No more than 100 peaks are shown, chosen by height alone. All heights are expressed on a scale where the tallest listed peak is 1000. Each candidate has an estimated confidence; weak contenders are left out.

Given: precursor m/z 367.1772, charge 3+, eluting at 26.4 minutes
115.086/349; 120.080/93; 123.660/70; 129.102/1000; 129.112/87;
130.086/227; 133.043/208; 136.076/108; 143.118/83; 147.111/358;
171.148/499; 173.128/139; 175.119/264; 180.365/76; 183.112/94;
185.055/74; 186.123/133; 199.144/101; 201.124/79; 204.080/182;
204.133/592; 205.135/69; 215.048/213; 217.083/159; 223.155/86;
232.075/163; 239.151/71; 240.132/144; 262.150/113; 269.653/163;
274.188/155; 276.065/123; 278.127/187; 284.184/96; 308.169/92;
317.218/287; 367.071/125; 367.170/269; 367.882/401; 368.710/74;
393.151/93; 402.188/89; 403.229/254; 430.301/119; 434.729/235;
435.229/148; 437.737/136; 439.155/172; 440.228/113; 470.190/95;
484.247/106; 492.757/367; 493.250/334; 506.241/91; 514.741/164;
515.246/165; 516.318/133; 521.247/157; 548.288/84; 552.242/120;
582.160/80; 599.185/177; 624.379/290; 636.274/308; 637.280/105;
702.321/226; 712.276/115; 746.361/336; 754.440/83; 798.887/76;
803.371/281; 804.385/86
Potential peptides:
  AC[Carbamidomethyl]DEGHIIGK, very high
Calculated monoisotopic mass: 1098.5128 Da | Error: -2.7 ppm | Intensity explained: 36% | Organism: Cricetulus griseus | Stretches of unproven order: D3-E4
Peak identities: 129.10 y1-H2O; 130.09 y1-NH3; 133.04 C(cam) immonium; 147.11 y1; 186.12 y2-H2O; 204.08 a2; 204.13 y2; 205.14 y2 isotope; 232.08 b2; 284.18 y5++; 308.17 internal-GHI; 317.22 y3; 430.30 y4; 434.73 y8++; 435.23 y8++ isotope; 439.16 internal-DEGH; 514.74 y9++; 515.25 y9++ isotope; 624.38 y6

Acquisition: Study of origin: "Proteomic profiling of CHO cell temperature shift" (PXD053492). The analysed material came from Cricetulus griseus. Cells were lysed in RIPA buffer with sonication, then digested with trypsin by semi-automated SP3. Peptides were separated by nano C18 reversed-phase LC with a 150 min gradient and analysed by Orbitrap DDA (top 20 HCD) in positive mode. Experimental condition: strain: CHO-K1 (monoclonal antibody producing); material: cells; medium: SFM-II; treatment: temperature shift to 31 °C. Cleaved with trypsin. Instrument = Orbitrap Eclipse; fragmentation = HCD.